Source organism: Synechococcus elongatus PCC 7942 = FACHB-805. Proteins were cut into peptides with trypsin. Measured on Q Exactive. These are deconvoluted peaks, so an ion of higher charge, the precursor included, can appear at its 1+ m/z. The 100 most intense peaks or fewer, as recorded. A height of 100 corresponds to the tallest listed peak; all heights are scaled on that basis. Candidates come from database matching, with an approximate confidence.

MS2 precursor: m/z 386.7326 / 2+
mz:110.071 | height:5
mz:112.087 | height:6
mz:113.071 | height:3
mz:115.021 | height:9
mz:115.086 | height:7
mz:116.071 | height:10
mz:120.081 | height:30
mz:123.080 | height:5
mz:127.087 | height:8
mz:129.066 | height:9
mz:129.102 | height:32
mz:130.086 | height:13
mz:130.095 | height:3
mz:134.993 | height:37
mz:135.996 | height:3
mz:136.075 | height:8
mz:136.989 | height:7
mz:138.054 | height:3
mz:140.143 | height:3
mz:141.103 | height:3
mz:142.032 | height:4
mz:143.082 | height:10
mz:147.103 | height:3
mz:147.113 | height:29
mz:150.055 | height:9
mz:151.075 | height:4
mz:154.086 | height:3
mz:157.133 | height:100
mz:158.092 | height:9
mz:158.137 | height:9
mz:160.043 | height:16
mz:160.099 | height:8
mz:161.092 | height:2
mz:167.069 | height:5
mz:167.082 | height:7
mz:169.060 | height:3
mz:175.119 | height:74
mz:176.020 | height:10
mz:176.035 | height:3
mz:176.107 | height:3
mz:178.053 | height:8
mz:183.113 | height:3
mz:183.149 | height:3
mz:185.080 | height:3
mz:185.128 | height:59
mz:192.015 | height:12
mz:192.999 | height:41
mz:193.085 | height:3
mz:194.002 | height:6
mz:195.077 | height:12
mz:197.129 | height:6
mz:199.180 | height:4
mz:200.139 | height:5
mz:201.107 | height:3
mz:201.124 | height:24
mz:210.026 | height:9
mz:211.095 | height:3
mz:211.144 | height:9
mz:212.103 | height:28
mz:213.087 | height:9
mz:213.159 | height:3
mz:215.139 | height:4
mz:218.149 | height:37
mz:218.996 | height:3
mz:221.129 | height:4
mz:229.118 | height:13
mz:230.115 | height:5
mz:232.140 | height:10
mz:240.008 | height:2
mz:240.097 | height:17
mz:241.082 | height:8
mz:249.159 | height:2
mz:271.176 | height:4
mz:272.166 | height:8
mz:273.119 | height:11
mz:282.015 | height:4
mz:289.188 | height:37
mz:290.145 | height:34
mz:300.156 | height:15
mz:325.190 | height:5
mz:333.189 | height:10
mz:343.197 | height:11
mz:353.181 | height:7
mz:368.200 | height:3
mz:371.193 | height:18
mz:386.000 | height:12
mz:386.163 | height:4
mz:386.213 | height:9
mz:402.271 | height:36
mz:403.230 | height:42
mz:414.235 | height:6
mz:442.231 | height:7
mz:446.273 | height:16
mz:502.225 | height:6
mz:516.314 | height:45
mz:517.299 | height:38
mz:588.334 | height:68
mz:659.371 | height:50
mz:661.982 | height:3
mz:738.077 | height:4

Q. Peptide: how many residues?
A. A total of 8 residues.

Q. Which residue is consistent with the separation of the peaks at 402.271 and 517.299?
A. A gap of 115.028 fits asparagine (N) with deamidation, residue mass 115.027.

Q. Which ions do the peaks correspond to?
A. 147.113 y1; 218.149 y2; 289.188 y3; 402.271 y4; 517.299 y5; 588.334 y6; 659.371 y7; 185.128 b2; 371.193 b4; 129.102 y1-H2O; 130.086 y1-NH3; 200.139 y2-H2O; 201.124 y2-NH3; 271.176 y3-H2O; 353.181 b4-H2O; 157.133 a2; 343.197 a4; 300.156 int. AN(+0.98)L; 158.137 a2 isotope

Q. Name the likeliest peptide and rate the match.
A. LAAN(+0.98)LAAK
Estimated confidence: 99%
Competing matches: none found

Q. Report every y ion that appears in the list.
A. y1, y2, y3, y4, y5, y6 and y7.

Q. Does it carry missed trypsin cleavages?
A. Count: 0.

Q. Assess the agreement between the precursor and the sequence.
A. Theory gives m/z 386.7318; the error is then +2.1 ppm.